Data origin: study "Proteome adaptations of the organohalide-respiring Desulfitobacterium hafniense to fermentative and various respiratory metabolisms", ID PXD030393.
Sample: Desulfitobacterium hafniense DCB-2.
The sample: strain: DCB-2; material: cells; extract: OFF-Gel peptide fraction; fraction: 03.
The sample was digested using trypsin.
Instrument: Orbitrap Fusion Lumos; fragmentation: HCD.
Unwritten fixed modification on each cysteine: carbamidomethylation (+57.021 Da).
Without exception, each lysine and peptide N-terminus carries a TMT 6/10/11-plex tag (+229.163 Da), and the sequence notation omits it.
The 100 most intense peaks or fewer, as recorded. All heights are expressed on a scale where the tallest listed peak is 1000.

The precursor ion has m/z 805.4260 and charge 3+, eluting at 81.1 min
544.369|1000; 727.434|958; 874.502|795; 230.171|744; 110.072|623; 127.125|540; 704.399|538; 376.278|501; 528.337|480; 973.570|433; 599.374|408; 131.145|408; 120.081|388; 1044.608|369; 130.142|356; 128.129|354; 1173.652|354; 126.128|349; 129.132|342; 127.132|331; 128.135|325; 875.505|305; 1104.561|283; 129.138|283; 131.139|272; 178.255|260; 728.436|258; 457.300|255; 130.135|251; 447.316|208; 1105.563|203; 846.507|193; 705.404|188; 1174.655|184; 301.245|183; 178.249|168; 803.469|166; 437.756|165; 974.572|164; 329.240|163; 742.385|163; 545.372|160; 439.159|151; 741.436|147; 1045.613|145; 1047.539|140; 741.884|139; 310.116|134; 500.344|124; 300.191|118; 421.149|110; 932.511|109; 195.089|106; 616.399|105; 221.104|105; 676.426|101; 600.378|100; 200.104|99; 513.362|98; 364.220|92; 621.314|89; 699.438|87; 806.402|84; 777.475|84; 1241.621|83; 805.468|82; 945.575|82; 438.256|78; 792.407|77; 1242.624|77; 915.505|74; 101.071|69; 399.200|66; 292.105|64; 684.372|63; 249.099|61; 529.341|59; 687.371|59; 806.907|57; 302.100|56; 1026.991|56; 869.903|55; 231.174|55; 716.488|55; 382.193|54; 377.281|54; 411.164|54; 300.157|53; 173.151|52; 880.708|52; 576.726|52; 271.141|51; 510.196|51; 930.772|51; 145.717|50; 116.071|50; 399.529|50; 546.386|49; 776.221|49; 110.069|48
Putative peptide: VQAAQFVAEHGDQ[Deamidated]VCPAK, probability 99%
Modified residues: deamidation on Q13
Molecular formula: C100[13C]8H170N26[15N]2O32S
Calculated monoisotopic mass: 2413.2466 Da
Precursor mass error: +4.0 ppm
Share of listed intensity explained: 85%
Taxon: Desulfitobacterium hafniense
Measured neutral mass: 2413.256 Da
Order not fixed by the main ion series: none
Fragment matches:
ion	m/z
Imm-Q	101.071
Imm-H	110.072
Imm-F	120.081
reporter ion	126.128
reporter ion	127.125
reporter ion	127.132
reporter ion	128.129
reporter ion	128.135
reporter ion	129.132
reporter ion	129.138
reporter ion	130.135
reporter ion	130.142
reporter ion	131.139
reporter ion	131.145
int(HG)	195.089
int(QA)	200.104
intact tag	230.171
intact tag+i	231.174
int(QAA)	271.141
int(VAE)	300.157
a1	301.245
int(GDQ[Deamidated])	302.100
int(HGD)	310.116
b1	329.240
y1	376.278
y1+i	377.281
int(QAAQ)	399.200
int(EHGD)	439.159
y2	447.316
b2	457.300
a3	500.344
b3	528.337
b3+i	529.341
y3	544.369
y3+i	545.372
b4	599.374
b4+i	600.378
y9^2	621.314
b11^2	684.372
y4-NH3	687.371
a5	699.438
y4	704.399
y4+i	705.404
b5	727.434
b5+i	728.436
b12^2	741.884
b12^2+i	742.385
y5	803.469
a6	846.507
b6	874.502
b6+i	875.505
y6	932.511
a7	945.575
b7	973.570
b7+i	974.572
b8	1044.608
b8+i	1045.613
y7	1047.539
y8	1104.561
y8+i	1105.563
b9	1173.652
b9+i	1174.655
y9	1241.621
y9+i	1242.624